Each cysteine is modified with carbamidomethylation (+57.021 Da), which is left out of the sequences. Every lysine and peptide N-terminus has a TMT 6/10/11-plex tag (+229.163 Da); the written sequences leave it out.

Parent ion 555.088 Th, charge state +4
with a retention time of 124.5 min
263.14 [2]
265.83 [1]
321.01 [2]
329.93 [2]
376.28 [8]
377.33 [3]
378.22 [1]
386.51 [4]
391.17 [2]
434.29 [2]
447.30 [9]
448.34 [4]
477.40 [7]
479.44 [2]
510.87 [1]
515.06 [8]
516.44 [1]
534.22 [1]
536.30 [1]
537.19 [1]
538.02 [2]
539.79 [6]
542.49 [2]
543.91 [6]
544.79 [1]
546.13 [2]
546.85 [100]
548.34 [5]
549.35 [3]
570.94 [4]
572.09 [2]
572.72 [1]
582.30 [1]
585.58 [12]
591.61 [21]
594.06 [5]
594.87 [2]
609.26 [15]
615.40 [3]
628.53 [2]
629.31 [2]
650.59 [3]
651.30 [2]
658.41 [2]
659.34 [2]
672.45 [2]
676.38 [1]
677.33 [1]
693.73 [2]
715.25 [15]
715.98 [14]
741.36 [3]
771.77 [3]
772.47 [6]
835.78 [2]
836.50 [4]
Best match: EKEELVLELQTAK
Match probability: 99%
Modifications: only the fixed ones
Calculated monoisotopic mass: 2216.3236 Da
Intensity explained: 16%
Protein: Chromosome-associated kinesin KIF4A (KIF4A, O95239)
Position in protein: 574-586
Order taken from the database: E1-V6, L9-Q10
Assigned peaks: 715.25 = b8^2; 447.30 = y2; 376.28 = y1; 772.47 = y5-NH3; 548.34 = y3; 594.06 = b6^2; 650.59 = b7^2; 658.41 = y4-H2O

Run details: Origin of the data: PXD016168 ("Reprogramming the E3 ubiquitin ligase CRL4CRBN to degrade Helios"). Organism of origin: Homo sapiens. Sample details: run type: fraction series; strain: Jurkat; material: cells; health: T-cell acute lymphoblastic leukemia cell line; time: 4 hours; tmt channels: vehicle (DMSO) x3, ALV1 1 µM, ALV2 1 µM; fraction: 6. The digesting enzyme was trypsin. Data were collected with CID fragmentation on Orbitrap Fusion Lumos. Low-resolution MS/MS; allow 0.5 m/z on fragment masses.